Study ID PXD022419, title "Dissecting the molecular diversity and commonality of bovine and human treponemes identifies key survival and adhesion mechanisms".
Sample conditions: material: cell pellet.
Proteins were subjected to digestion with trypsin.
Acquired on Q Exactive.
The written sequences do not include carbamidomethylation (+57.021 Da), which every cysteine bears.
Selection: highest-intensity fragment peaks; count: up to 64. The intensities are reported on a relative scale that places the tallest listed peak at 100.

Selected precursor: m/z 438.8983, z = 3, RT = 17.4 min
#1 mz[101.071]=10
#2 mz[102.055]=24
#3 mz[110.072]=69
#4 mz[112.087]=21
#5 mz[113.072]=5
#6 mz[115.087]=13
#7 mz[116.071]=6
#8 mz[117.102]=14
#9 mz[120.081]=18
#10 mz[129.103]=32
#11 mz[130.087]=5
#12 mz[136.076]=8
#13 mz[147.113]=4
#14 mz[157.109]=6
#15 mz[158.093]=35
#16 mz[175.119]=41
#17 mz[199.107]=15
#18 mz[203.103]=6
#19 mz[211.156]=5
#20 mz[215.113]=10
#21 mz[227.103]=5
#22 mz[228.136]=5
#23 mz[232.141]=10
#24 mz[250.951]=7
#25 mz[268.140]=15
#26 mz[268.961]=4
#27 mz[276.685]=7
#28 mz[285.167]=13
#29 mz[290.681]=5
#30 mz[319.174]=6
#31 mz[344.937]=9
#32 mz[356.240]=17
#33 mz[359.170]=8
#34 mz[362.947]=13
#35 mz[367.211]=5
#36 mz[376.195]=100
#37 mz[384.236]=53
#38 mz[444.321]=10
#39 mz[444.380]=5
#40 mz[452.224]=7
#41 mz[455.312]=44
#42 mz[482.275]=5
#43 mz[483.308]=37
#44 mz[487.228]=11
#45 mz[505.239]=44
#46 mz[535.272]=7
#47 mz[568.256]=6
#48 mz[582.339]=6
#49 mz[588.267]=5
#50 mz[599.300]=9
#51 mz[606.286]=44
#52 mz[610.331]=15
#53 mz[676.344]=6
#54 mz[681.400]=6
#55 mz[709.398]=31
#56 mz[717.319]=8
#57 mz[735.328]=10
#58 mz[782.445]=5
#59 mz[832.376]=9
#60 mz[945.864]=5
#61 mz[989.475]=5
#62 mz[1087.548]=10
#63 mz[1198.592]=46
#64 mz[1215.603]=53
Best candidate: VQRVPETEGSGR
Estimated probability: 0.99
PTMs: none
Chemical formula: C53H91N19O20
Calculated monoisotopic mass: 1313.6688 Da
Error: +3.3 ppm
Intensity explained: 71%
Bonds covered: 11 of 11
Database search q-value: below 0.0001
Measured neutral mass: 1313.673 Da
Residues the ladder does not order: none
Peak assignments:
* 101.071 = imm Q
* 102.055 = imm E
* 112.087 = imm R-NH3
* 157.109 = y1-H2O
* 158.093 = y1-NH3
* 175.119 = y1
* 199.107 = internal PE-CO
* 215.113 = y2-NH3
* 227.103 = internal PE
* 228.136 = b2
* 232.141 = y2
* 285.167 = internal QR
* 290.681 = b5 2+
* 319.174 = y3
* 356.240 = a3
* 359.170 = y4-NH3
* 367.211 = b3-NH3
* 376.195 = y4
* 384.236 = b3
* 455.312 = a4
* 482.275 = internal RVPE
* 483.308 = b4
* 487.228 = y5-H2O
* 505.239 = y5
* 535.272 = y10-H2O 2+
* 588.267 = y6-H2O
* 599.300 = y11-H2O 2+
* 606.286 = y6
* 709.398 = b6
* 717.319 = y7-H2O
* 735.328 = y7
* 832.376 = y8
* 1087.548 = y10
* 1198.592 = y11-NH3
* 1215.603 = y11